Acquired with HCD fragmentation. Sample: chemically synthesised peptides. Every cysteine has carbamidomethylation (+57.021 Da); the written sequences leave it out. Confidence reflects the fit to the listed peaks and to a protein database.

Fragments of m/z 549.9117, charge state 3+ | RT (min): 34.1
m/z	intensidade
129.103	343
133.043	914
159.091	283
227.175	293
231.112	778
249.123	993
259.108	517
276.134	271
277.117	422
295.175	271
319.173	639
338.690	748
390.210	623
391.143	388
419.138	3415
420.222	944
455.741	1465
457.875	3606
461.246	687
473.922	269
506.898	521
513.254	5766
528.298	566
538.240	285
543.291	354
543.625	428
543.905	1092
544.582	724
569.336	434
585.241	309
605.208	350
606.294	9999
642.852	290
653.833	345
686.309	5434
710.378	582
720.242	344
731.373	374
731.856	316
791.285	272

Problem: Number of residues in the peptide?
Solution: A total of 14 residues.

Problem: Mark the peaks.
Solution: y3 319.17, y4 390.21, y5 461.25, y6^2 295.18, y7^2 338.69, y8^2 420.22, y9^2 455.74, y10^2 513.25, y11^2 606.29, y12^2 686.31, y12^3 457.88, y13^3 506.90, b2 277.12, b2-H2O 259.11, b3-H2O 419.14, b5-H2O 720.24, b6-H2O 791.29, b9-H2O^2 585.24, a2 249.12, prec-H2O^3 543.91, imm(C(cam)) 133.04, imm(W) 159.09

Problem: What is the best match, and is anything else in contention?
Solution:
1. EFCWDAYSKAAGSR, probability 0.99